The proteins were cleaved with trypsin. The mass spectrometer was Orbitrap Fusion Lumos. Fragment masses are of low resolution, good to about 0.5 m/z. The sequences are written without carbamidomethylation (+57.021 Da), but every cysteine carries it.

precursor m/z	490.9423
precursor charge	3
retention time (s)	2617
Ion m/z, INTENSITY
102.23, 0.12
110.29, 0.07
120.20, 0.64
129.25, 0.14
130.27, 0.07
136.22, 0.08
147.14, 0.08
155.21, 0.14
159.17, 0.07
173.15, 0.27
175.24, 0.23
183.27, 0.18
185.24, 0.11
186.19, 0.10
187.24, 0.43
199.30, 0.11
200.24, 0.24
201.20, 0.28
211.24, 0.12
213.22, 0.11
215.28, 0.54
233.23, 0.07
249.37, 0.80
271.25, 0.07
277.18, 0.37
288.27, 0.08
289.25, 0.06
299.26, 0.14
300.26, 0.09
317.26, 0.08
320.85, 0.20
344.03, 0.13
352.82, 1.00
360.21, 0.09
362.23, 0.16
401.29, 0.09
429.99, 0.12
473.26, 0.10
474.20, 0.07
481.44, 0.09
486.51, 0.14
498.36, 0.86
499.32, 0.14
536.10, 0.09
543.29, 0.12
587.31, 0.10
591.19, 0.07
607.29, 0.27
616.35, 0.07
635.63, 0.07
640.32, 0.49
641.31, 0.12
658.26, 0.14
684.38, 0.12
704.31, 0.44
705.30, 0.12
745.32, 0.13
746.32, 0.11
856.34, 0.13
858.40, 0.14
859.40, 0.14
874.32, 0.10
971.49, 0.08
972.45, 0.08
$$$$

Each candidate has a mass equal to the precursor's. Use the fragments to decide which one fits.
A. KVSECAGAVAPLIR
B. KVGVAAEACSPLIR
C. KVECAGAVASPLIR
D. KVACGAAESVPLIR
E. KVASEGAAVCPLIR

Option D, KVACGAAESVPLIR. The b and y ions that match come to 7 for A, 9 for B, 7 for C, 12 for D and 10 for E.

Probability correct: 99%
Ion assignments: y4 (498.36), y3(2+) (201.20), a2 (200.24), y1 (175.24), b7-18(2+) (320.85), b3 (299.26), b7 (658.26), y4+i (499.32), y6 (684.38), b2-17 (211.24), b9 (874.32), b6 (587.31), y3 (401.29), b11(2+) (536.10), y4-17 (481.44), y2 (288.27)